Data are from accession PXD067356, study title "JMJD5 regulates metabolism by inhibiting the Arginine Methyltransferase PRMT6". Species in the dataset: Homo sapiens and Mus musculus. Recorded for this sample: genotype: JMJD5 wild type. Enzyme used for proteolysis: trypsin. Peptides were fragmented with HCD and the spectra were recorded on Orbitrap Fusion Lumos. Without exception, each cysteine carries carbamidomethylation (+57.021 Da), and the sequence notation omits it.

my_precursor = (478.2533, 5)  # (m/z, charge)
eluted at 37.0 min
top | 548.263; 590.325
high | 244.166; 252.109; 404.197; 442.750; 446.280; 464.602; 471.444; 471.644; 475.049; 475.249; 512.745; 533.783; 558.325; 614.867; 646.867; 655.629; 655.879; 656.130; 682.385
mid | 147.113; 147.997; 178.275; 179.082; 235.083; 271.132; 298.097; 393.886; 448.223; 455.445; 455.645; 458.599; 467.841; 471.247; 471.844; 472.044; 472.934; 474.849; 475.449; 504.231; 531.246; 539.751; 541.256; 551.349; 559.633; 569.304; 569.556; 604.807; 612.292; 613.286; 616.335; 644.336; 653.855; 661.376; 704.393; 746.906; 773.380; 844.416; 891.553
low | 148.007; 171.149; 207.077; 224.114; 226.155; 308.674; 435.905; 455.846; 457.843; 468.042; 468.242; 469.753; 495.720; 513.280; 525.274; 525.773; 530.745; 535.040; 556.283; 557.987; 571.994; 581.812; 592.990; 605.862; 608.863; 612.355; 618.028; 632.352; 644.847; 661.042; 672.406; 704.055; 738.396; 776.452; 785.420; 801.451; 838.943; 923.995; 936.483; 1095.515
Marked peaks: 147.113 (y(1) +K), 244.166 (y(2) +P), 404.197 (y(3) +C), 541.256 (y(4) +H), 271.132 (y(4) 2+), 612.292 (y(5) +A), 469.753 (y(8) 2+ +RAV), 533.783 (y(9) 2+ +Q), 590.325 (y(10) 2+ +L), 393.886 (y(10) 3+), 646.867 (y(11) 2+ +L), 682.385 (y(12) 2+ +A), 746.906 (y(13) 2+ +E), 455.445 (y(20) 5+), 252.109 (b(2) +NH), 448.223 (b(8) 2+), 512.745 (b(9) 2+ +E), 1095.515 (b(10) +A), 548.263 (b(10) 2+), 604.807 (b(11) 2+ +L), 838.943 (b(15) 2+), 559.633 (b(15) 3+), 923.995 (b(17) 2+ +VA), 616.335 (b(17) 3+), 226.155 (y(2)-H2O), 525.274 (y(9)-NH3 2+), 581.812 (y(10)-NH3 2+), 738.396 (y(13)-NH3 2+), 235.083 (b(2)-NH3), 504.231 (b(9)-NH3 2+), 539.751 (b(10)-NH3 2+), 224.114 (a(2)), 474.849 (precursor-NH3 5+), 298.097 (int. HC), 455.645 (y(20) 5+ isotope), 455.846 (y(20) 5+ 2nd isotope), 475.049 (precursor-NH3 5+ isotope), 475.249 (precursor-NH3 5+ 2nd isotope), 475.449 (precursor-NH3 5+ 3rd isotope), 525.773 (y(9)-NH3 2+ isotope)
Leading candidate: NHGTRESLEALLQRAVAHCPK [99%]
Molecular formula: C100H167N35O31S
Monoisotopic mass: 2386.2288 Da
Precursor error: +0.6 ppm
Explained intensity: 49%
Bonds covered: 14 of 20
Stretches of unproven order: G3-L8, R14-A15